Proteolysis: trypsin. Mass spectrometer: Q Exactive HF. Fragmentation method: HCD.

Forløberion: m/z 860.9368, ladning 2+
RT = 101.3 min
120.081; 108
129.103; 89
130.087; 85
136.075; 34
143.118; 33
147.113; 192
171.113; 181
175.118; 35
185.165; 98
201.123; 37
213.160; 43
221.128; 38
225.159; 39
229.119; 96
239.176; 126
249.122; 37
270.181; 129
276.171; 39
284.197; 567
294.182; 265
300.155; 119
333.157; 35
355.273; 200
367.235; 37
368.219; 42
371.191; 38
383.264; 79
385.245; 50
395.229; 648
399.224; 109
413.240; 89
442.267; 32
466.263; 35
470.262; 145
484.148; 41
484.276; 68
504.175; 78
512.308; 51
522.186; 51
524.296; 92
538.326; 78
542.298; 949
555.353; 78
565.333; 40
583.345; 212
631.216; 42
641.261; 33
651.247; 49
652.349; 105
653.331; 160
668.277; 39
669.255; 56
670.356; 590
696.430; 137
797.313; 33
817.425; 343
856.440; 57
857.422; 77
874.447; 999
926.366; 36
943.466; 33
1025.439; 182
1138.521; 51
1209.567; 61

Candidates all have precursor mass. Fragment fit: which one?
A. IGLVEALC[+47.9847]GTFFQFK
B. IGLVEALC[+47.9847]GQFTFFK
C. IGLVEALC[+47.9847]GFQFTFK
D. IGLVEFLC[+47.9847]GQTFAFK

Choice C (IGLVEALC[+47.9847]GFQFTFK). The counts of b and y ions that match are 13 for A, 14 for B, 16 for C and 7 for D.

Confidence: 90%
Assignments:
m/z 120.081: F immonium
m/z 129.103: y1-H2O
m/z 130.087: y1-NH3
m/z 143.118: a2
m/z 147.113: y1
m/z 171.113: b2
m/z 185.165: internal-LV-CO
m/z 201.123: internal-VE-CO
m/z 213.160: internal-LV
m/z 221.128: internal-FT-CO
m/z 229.119: internal-VE
m/z 249.122: internal-FT
m/z 270.181: internal-GLV
m/z 276.171: y2-H2O
m/z 284.197: b3
m/z 294.182: y2
m/z 300.155: internal-VEA
m/z 333.157: internal-GFQ
m/z 355.273: a4
m/z 383.264: b4
m/z 395.229: y3
m/z 399.224: internal-GLVE
m/z 413.240: internal-LVEA
m/z 484.148: internal-C[+47.9847]GFQ
m/z 512.308: b5
m/z 542.298: y4
m/z 555.353: a6
m/z 565.333: b6-H2O
m/z 583.345: b6
m/z 652.349: y5-H2O
m/z 653.331: y5-NH3
m/z 670.356: y5
m/z 696.430: b7
m/z 817.425: y6
m/z 856.440: y7-H2O
m/z 857.422: y7-NH3
m/z 874.447: y7
m/z 1025.439: y8
m/z 1138.521: y9
m/z 1209.567: y10